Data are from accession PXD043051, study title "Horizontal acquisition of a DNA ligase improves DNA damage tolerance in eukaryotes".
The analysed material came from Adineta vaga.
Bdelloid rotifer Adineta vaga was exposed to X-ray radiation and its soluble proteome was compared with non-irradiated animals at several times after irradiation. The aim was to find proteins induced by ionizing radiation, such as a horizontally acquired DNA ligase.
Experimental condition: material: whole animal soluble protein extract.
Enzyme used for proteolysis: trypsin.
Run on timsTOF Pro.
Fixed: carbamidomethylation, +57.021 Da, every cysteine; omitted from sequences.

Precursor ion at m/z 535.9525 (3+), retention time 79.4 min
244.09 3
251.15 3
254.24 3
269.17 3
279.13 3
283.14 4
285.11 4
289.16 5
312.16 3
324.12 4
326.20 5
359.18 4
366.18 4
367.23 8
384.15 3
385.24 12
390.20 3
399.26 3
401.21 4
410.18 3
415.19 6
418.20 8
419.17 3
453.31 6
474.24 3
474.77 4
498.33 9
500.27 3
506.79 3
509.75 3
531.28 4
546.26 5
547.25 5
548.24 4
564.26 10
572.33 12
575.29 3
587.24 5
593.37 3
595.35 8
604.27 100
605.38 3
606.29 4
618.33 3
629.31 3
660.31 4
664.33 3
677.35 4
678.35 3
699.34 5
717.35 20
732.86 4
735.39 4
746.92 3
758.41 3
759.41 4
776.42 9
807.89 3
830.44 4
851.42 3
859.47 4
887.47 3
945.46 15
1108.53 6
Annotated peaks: 289.16 -> y2 | 418.20 -> y3 | 547.25 -> y4 | 604.27 -> y5 | 717.35 -> y6 | 359.18 -> y6++ | 830.44 -> y7 | 945.46 -> y8 | 1108.53 -> y9 | 385.24 -> b4 | 498.33 -> b5 | 776.42 -> b7 | 587.24 -> y5-NH3 | 699.34 -> y6-H2O | 546.26 -> y9-NH3++ | 367.23 -> b4-H2O | 758.41 -> b7-H2O
Call: VITAIYDLLGEENR
Match probability: 0.99
Precursor mass error: -3.3 ppm; Backbone bonds with an ion: 9 of 13; Measured neutral mass: 1604.836 Da; Residues the ladder does not order: V1-A4, N13-R14